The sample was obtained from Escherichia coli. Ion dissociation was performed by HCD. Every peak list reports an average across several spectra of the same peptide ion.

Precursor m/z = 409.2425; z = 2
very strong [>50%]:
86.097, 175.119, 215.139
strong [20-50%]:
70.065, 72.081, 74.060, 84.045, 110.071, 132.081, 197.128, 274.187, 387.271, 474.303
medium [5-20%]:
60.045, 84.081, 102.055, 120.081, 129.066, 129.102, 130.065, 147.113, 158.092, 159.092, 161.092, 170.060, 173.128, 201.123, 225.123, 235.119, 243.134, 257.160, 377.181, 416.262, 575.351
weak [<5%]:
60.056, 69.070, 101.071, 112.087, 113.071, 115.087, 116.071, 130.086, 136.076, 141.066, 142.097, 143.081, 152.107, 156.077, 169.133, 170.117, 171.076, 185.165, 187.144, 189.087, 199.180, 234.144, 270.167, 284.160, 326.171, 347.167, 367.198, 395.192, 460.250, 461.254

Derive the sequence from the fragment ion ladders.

Precursor: m/z 409.2425; charge: 2+; neutral mass: 816.470 Da.

y series (read from the C-terminus; start 19.018, water plus a proton):
y1 175.119: +156.101 = R
y2 274.187: +99.068 = V
y3 387.271: +113.084 = L/I
y4 474.303: +87.032 = S
y5 575.351: +101.048 = T
From: last y ion; to: whole peptide (MH+); difference: 242.13 = possibly E + L/I, or K + N (order not shown)

Putting the steps together: (242.13 Da)TSLVR. This is not a full sequence. Read L as L or I.

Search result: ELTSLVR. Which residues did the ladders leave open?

242.13 = EL (calculated 242.127)
Calculated mass 816.471 Da; observed 816.470 Da.

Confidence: 99%
Assigned peaks:
| m/z | ion |
|---|---|
| 60.045 | imm S |
| 72.081 | imm V |
| 74.060 | imm T |
| 84.045 | imm E-H2O |
| 86.097 | imm L/I |
| 102.055 | a1 |
| 112.087 | imm R-NH3 |
| 158.092 | y1-NH3 |
| 161.092 | int. TS-CO |
| 171.076 | int. TS-H2O |
| 173.128 | int. SL-CO |
| 175.119 | y1 |
| 189.087 | int. TS |
| 201.123 | int. SL |
| 215.139 | a2 |
| 225.123 | b2-H2O |
| 243.134 | b2 |
| 257.160 | y2-NH3 |
| 274.187 | y2 |
| 326.171 | b3-H2O |
| 387.271 | y3 |
| 474.303 | y4 |
| 575.351 | y5 |